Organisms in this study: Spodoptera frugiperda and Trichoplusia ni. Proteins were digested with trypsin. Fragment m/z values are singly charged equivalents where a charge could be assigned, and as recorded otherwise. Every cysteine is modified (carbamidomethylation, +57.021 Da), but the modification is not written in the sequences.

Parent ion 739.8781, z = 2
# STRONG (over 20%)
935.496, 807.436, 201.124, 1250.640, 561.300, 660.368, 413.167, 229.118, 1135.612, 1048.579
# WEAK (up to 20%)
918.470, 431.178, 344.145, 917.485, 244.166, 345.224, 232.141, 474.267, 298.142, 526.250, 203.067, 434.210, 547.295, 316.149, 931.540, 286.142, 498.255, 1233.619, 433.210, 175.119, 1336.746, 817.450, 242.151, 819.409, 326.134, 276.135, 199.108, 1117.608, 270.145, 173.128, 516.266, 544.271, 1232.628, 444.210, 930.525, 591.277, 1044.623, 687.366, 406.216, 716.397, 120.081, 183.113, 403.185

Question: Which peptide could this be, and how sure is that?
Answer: DIDSIQFVSEIGR
Confidence: secure
Other contenders: -

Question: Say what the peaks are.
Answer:
175.119 y1
232.141 y2
345.224 y3
474.267 y4
561.300 y5
660.368 y6
807.436 y7
935.496 y8
1048.579 y9
1135.612 y10
1250.640 y11
229.118 b2
344.145 b3
431.178 b4
917.485 y8-H2O
1117.608 y10-H2O
1232.628 y11-H2O
1233.619 y11-NH3
326.134 b3-H2O
413.167 b4-H2O
526.250 b5-H2O
201.124 a2
316.149 a3
403.185 a4
203.067 int. DS
242.151 int. IQ
276.135 int. QF
444.210 int. DSIQ
120.081 Imm-F

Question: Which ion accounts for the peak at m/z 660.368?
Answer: The identity of the m/z 660.368 peak is y6: the last 6 residues (VSEIGR), charge 1+.

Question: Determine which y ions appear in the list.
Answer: y1, y2, y3, y4, y5, y6, y7, y8, y9, y10 and y11.

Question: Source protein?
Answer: Tyrosine--tRNA ligase (LOC113492031, A0A7E5VA03, Trichoplusia ni), residues 164 to 176.

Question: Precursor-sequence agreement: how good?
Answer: m/z (calc) = 739.8779; error = +0.3 ppm.